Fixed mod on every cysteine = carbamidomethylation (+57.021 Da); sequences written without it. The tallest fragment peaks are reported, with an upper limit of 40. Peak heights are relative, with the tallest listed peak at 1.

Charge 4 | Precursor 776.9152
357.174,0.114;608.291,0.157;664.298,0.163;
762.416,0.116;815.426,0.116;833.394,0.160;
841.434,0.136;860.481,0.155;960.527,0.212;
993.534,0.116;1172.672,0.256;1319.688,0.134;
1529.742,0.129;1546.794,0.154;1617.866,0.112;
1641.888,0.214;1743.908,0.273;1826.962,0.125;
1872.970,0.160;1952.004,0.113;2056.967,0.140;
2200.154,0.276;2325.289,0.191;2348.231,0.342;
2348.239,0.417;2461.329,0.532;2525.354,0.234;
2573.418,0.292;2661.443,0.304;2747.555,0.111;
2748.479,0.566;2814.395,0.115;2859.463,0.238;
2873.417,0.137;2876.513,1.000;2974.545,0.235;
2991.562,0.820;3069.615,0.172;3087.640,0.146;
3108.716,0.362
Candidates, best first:
1) INESSLLFSKIEDDVIEAQIQKLENTK [probable, 90%]
PTMs: none | Molecular formula: C136H226N34O48 | Share of listed intensity explained: 42% | Bond coverage: 10 of 26 | Species: Chryseobacterium nematophagum | Order taken from the database: N2-E3, S5-L6, F8-K10, D13-E17, A18-I20, Q21-K27
Assignments: y26 at 2991.562; y24 at 2748.479; y21 at 2461.329; y20 at 2348.231; y23 at 2661.443; y15 at 1743.908; y10 at 1172.672; y25-18 at 2859.463; y26-17 at 2974.545; y16 at 1872.970; y7 at 860.481; y17^2 at 993.534; b3 at 357.174

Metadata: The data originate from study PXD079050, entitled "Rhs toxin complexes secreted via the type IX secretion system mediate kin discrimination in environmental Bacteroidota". The sample was sourced from Chryseobacterium nematophagum. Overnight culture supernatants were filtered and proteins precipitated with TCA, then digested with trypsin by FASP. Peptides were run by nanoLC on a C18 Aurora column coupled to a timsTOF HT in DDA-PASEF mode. Conditions of this sample: material: culture supernatant (secreted proteins); time: overnight culture; extract: TCA precipitation. Cleavage enzyme: trypsin. The instrument in this experiment was timsTOF HT.